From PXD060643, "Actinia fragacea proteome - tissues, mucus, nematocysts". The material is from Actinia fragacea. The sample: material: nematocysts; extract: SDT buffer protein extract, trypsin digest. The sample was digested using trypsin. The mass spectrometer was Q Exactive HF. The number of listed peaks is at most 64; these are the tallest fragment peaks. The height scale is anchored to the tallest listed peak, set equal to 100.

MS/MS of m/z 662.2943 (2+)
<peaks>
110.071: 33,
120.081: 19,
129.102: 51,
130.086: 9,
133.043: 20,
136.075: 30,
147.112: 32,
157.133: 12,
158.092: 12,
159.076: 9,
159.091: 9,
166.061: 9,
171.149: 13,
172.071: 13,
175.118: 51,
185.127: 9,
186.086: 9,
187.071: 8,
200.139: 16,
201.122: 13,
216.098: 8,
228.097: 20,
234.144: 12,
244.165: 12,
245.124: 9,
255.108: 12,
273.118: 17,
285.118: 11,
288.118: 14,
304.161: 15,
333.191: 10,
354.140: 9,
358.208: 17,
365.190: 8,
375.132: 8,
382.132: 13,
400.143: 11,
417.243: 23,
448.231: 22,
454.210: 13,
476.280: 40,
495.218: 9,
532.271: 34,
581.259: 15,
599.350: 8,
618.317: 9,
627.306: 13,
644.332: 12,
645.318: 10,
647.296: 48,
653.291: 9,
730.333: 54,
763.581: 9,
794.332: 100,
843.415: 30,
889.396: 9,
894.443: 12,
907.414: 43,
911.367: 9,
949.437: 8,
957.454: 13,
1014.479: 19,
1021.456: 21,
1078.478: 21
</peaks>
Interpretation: GSTGNIM[Oxidation]DDIER
Probability: 99%
Elemental formula: C51H86N16O23S
Mass error: -2.4 ppm
Peak annotations: {"y1-NH3": 158.092, "y1": 175.118, "b3-H2O": 228.097, "int. TGN-H2O": 255.108, "int. TGN": 273.118, "b4-H2O": 285.118, "y2": 304.161, "b5-NH3": 400.143, "y3": 417.243, "y7²⁺": 454.210, "y4": 532.271, "y10-H2O²⁺": 581.259, "y5": 647.296, "prec-H2O²⁺": 653.291, "y6-CH4SO": 730.333, "y6": 794.332, "y7-CH4SO": 843.415, "y7-H2O": 889.396, "y7": 907.414, "y8-CH4SO": 957.454, "y9-CH4SO": 1014.479, "y8": 1021.456, "y9": 1078.478}